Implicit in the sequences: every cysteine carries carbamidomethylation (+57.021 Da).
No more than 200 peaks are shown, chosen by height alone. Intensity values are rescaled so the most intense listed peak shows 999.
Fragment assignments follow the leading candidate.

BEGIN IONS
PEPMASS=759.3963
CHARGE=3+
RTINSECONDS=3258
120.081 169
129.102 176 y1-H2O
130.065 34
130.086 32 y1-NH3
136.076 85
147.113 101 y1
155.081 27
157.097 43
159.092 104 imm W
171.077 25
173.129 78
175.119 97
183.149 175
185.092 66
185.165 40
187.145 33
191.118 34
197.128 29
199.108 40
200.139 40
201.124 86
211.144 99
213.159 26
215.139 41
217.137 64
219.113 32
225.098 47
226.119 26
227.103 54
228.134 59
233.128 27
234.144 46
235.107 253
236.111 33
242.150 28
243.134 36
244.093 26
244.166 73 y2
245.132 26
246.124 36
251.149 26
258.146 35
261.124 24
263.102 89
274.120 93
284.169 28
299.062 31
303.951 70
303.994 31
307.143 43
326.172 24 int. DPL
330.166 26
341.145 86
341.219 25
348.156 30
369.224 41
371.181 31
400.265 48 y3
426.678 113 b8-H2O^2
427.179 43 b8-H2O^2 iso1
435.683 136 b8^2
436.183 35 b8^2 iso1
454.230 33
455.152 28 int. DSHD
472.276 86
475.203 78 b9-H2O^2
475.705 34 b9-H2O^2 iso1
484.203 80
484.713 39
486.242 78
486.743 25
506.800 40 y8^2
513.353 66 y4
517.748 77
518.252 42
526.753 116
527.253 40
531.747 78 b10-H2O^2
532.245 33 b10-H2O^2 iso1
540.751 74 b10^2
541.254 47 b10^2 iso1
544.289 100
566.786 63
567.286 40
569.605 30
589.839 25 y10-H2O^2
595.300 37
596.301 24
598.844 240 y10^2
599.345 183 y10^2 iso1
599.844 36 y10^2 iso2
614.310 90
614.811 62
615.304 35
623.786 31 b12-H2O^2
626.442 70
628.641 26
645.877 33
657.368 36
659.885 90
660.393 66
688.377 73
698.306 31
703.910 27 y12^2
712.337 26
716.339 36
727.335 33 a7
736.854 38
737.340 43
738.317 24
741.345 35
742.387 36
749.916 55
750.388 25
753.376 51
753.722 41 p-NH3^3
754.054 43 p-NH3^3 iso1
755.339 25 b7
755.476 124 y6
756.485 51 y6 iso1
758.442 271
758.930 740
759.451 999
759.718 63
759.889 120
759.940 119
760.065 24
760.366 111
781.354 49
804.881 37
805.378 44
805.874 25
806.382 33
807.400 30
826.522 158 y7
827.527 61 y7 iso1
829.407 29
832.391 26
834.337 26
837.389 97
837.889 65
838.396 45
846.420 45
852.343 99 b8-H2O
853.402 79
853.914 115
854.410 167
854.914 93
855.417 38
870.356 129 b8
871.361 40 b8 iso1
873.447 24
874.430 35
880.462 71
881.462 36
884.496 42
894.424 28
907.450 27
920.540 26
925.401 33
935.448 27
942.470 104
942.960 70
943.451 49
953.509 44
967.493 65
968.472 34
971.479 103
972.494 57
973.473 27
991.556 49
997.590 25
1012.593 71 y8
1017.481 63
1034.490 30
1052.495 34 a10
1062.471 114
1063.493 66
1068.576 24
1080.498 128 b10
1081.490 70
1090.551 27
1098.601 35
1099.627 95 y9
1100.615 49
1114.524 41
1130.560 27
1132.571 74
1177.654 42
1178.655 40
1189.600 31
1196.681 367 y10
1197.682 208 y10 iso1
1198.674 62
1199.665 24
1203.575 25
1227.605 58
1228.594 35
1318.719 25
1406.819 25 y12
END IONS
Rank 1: EGTKDSHDPLPSWAELLRPK (confidence 99%)
Modified residues: none | Monoisotopic mass: 2275.1597 Da | Mass error: +3.2 ppm | Matched intensity: 27% | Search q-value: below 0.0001 | Source protein: Pre-B-cell leukemia transcription factor-interacting protein 1 (PBXIP1, Q96AQ6) | Position in protein: 562-581 | Measured neutral mass: 2275.167 Da | Residues whose order the peaks leave open: E1-H7, P9-L10, E15-L16

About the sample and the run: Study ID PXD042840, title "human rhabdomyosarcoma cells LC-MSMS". The material is from Homo sapiens. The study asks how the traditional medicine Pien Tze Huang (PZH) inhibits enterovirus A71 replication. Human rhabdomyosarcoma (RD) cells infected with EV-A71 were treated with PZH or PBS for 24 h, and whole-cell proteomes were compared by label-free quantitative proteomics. The sample: strain: RD cell line; EV-A71 strain H; material: cells; medium: DMEM with 2% FBS; treatment: EV-A71 infection + vehicle (PBS); dose: MOI 0.01; time: 24 h. The protease here was trypsin. Instrument used: Q Exactive HF. Fragmentation used: HCD.